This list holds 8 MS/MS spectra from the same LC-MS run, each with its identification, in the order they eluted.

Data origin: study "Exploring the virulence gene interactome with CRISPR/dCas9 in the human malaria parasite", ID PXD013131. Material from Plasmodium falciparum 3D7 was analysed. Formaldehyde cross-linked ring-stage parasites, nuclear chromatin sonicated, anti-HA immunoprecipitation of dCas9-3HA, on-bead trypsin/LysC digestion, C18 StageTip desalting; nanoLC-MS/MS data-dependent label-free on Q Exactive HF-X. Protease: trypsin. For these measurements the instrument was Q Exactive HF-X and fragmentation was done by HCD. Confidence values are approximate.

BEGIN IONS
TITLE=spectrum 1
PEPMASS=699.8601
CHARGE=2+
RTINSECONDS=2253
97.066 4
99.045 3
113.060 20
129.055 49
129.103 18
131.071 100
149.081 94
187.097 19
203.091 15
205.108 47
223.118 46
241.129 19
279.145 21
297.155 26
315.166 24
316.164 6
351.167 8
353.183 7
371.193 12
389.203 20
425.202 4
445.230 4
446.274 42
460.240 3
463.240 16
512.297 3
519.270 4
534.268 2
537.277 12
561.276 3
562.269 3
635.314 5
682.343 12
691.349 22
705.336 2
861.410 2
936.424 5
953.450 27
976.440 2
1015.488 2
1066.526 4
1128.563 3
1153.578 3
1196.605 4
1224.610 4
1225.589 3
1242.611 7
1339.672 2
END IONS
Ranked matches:
  RNLQYYDLSAR, confident, 99%
Theoretical neutral mass: 1397.7052 Da
Fragment ions: 446.274 (y4), 953.450 (b7), 691.349 (precursor-NH3++), 1242.611 (y10), 316.164 (y3-NH3), 936.424 (b7-NH3), 1224.610 (b10), 1196.605 (a10), 1066.526 (b8), 512.297 (b4), 1225.589 (y10-NH3), 1153.578 (b9), 1128.563 (y9), 1015.488 (y8)

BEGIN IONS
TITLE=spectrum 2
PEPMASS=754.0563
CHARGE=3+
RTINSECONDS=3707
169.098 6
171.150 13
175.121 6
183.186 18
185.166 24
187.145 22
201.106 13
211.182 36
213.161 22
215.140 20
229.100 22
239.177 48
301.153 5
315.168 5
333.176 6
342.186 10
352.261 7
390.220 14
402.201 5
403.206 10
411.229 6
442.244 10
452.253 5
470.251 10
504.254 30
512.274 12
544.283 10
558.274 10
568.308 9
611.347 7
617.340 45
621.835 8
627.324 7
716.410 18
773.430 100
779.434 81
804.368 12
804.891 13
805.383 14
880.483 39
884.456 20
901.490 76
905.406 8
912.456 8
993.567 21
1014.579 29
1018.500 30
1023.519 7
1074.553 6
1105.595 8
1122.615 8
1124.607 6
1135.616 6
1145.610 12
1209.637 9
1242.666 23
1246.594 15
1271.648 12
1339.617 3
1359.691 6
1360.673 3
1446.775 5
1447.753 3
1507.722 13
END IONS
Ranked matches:
  ITGGNDKQGFPMIQGVLTNNR, confident, 99%
Theoretical neutral mass: 2259.1430 Da
Fragment ions: 773.430 (y7), 901.490 (y8), 617.340 (y5), 504.254 (y4), 1018.500 (b10), 1014.579 (y9), 185.166 (VL-CO internal), 1242.666 (y11), 213.161 (VL internal), 229.100 (PM internal), 187.145 (a2), 884.456 (y8-NH3), 215.140 (b2), 716.410 (y6), 1246.594 (b12), 201.106 (PM-CO internal), 1145.610 (y10), 558.274 (b11++), 403.206 (y3), 342.186 (PMI internal), 442.244 (y8-H2O++), 621.835 (y11++), 1023.519 (y19++), 175.121 (y1), 1359.691 (b13), 1446.775 (y13)

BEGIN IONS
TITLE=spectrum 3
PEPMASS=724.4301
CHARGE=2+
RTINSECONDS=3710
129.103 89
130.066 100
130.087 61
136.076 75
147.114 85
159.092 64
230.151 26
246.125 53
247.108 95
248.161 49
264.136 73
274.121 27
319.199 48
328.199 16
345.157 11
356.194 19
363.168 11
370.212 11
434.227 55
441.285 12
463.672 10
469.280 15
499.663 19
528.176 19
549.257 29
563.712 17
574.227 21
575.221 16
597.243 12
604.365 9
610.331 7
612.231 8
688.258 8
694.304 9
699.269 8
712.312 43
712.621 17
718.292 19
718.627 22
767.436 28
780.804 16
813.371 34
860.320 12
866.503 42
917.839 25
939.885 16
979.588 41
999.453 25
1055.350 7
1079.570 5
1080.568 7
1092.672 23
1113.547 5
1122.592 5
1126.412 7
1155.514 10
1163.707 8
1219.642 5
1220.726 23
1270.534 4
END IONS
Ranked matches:
  GAVGALLVYDITKK, probable, 95%
Theoretical neutral mass: 1446.8446 Da
Fragment ions: 129.103 (y1-H2O), 147.114 (y1), 136.076 (Y immonium), 130.087 (y1-NH3), 866.503 (y7), 979.588 (y8), 767.436 (y6), 1092.672 (y9), 1220.726 (y11), 356.194 (b5), 328.199 (a5), 469.280 (b6), 441.285 (a6), 604.365 (y5), 1163.707 (y10)

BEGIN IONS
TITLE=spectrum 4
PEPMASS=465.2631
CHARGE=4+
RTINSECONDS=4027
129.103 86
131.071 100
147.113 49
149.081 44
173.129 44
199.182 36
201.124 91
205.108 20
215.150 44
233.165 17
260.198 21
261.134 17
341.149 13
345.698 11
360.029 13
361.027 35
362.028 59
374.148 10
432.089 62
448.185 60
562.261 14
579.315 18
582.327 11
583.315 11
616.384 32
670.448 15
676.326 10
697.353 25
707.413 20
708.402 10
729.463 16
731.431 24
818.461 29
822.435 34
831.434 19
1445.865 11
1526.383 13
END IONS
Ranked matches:
  DLKPENLLLDKDGFIK, probable, 90%
Theoretical neutral mass: 1857.0248 Da
Fragment ions: 201.124 (a2), 129.103 (y1-H2O), 147.113 (y1), 822.435 (y7), 697.353 (b6), 260.198 (y2), 707.413 (y6), 579.315 (y5), 341.149 (PEN internal), 345.698 (y6-NH3++), 583.315 (b5)

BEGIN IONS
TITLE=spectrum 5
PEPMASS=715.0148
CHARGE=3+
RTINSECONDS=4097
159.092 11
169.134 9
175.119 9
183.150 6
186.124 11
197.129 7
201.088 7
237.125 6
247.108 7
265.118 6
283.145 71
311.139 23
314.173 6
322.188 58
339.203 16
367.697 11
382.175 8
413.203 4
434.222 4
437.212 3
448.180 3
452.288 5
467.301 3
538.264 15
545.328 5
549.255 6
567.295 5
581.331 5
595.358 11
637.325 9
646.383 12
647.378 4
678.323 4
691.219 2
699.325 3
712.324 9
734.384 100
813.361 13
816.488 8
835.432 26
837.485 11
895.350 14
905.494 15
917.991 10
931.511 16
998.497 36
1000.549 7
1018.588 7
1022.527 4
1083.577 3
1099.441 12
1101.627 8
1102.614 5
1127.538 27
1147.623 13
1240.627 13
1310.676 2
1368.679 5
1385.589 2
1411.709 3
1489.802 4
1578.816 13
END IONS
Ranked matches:
  HEQEGGQEFGIDGITGDIIK, probable, 90%
Theoretical neutral mass: 2142.0229 Da
Fragment ions: 931.511 (y9), 895.350 (b8), 646.383 (y6), 1099.441 (b10), 1101.627 (y11), 816.488 (y8), 545.328 (y5), 448.180 (b8++)
Probably co-isolated: FYAGKPLQIEYTPVTDFR/3 at m/z 715.71, with 175.119 (y1), 311.139 (b2), 322.188 (y2), 382.175 (b3), 437.212 (y3), 538.264 (y4), 567.295 (b5), 734.384 (y6), 835.432 (y7), 905.494 (b8), 998.497 (y8), 1127.538 (y9), 1240.627 (y10), 1310.676 (b11), 1368.679 (y11), 1578.816 (y13)

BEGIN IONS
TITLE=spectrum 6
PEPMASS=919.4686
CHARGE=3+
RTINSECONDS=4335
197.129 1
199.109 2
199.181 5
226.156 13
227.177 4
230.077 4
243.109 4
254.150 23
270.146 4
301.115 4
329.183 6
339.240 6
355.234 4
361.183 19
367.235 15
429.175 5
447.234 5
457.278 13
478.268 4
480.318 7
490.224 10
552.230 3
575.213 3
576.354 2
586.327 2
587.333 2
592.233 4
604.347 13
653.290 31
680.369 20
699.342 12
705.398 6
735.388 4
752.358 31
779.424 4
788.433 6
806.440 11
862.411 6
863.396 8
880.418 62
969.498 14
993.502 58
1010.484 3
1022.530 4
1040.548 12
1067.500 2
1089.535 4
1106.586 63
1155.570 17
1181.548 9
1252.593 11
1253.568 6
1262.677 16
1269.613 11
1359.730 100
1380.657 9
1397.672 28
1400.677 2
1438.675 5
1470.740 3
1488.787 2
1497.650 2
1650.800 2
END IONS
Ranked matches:
  KSQIFTTYADNQPGVLIQVYEGER, confident, 99%
Theoretical neutral mass: 2755.3817 Da
Fragment ions: 1359.730 (y12), 1106.586 (y9), 880.418 (y7), 993.502 (y8), 653.290 (y5), 752.358 (y6), 1397.672 (b12), 254.150 (PGV internal), 680.369 (y12++), 361.183 (y3), 1155.570 (b10), 1262.677 (y11), 367.235 (PGVL internal), 969.498 (b8), 457.278 (b4), 604.347 (b5), 699.342 (b12++), 1040.548 (b9), 1252.593 (b11-NH3), 806.440 (b7), 1269.613 (b11), 490.224 (y4), 1380.657 (b12-NH3), 863.396 (y7-NH3), 480.318 (PGVLI internal), 788.433 (b7-H2O), 862.411 (y7-H2O), 705.398 (b6), 329.183 (SQI internal), 199.181 (LI-CO internal), 429.175 (ADNQ internal), 735.388 (y13-H2O++), 243.109 (NQ internal), 1022.530 (b9-H2O), 230.077 (DN internal), 227.177 (LI internal), 301.115 (ADN internal), 355.234 (LIQ internal), 576.354 (a5), 199.109 (b2-NH3)

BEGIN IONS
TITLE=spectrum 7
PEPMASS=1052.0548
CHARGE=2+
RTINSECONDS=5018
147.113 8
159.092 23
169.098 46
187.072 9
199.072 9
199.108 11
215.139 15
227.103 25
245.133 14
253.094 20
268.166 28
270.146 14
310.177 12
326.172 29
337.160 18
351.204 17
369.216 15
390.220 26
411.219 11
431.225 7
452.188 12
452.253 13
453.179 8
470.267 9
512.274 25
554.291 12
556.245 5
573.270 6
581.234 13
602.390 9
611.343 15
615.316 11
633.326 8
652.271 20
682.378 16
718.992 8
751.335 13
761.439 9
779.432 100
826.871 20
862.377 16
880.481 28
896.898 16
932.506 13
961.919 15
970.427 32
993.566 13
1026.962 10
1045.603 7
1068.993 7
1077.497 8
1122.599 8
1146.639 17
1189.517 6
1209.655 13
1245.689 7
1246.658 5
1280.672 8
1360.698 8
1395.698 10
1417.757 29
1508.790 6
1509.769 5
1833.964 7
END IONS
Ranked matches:
  MLVDNIGDVTITNDGATILK, probable, 90%
Theoretical neutral mass: 2102.0929 Da
Fragment ions: 1417.757 (y14), 1146.639 (y11), 245.133 (b2), 932.506 (y9), 602.390 (y6), 147.113 (y1), 573.270 (b5), 556.245 (b5-NH3)

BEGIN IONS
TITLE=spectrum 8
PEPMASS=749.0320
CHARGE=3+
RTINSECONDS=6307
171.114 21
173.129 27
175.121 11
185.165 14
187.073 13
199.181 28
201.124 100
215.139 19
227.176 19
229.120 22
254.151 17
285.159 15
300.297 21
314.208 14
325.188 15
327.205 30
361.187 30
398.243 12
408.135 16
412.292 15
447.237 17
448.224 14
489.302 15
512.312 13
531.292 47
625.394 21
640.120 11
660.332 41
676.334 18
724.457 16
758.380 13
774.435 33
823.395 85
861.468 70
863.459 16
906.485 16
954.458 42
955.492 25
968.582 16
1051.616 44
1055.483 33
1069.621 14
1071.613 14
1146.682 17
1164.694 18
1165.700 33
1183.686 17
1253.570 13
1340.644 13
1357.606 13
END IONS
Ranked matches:
  DLYGNIVLSGGTTMYEGIGER, probable, 90%
Theoretical neutral mass: 2244.0732 Da
Fragment ions: 201.124 (a2), 823.395 (y7), 531.292 (y5), 954.458 (y8), 660.332 (y6), 1055.483 (y9), 361.187 (y3), 327.205 (NIV internal), 229.120 (b2), 676.334 (b6), 285.159 (GNI internal), 448.224 (LYGN internal), 1253.570 (y12-NH3), 758.380 (b7-NH3), 1357.606 (y13), 175.121 (y1)